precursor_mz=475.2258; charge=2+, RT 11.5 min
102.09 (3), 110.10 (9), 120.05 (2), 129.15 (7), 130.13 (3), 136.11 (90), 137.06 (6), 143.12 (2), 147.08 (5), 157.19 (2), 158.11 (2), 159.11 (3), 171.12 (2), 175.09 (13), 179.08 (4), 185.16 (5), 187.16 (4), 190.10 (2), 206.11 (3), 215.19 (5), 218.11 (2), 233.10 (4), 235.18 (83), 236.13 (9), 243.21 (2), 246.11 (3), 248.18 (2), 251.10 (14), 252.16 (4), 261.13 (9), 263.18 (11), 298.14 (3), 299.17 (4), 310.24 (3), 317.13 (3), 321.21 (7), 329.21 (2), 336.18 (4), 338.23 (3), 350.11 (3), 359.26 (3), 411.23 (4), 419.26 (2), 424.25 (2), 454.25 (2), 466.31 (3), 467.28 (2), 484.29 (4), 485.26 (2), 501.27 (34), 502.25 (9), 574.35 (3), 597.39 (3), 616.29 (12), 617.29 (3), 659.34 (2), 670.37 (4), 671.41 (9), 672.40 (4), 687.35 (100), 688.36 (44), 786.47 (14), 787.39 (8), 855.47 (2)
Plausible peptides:
1. YVADYYR | 0.99
Elemental formula: C45H60N10O13; Precursor mass error: +3.1 ppm; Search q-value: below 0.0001; From protein: Uncharacterized protein (Nmar_1020, A9A3I4); Residues: 64-70; Precursor neutral mass: 948.437 Da
Interpreted peaks: y1 = 175.09 | y2 = 338.23 | y3 = 501.27 | y4 = 616.29 | y5 = 687.35 | y6 = 786.47 | b2 = 263.18 | y1-H2O = 157.19 | y1-NH3 = 158.11 | y2-NH3 = 321.21 | y3-NH3 = 484.29 | y5-NH3 = 670.37 | a2 = 235.18 | y3 13C = 502.25 | y4 13C = 617.29 | y5 13C = 688.36 | y6 13C = 787.39

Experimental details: The material is from Nitrosopumilus maritimus SCM1. Conditions of this sample: strain: SCM1; material: whole cells; medium: trace metal clean medium with 1 mM ammonia. The digestion used trypsin. Recorded on Orbitrap Fusion. Fragment masses are of low resolution, good to about 0.5 m/z.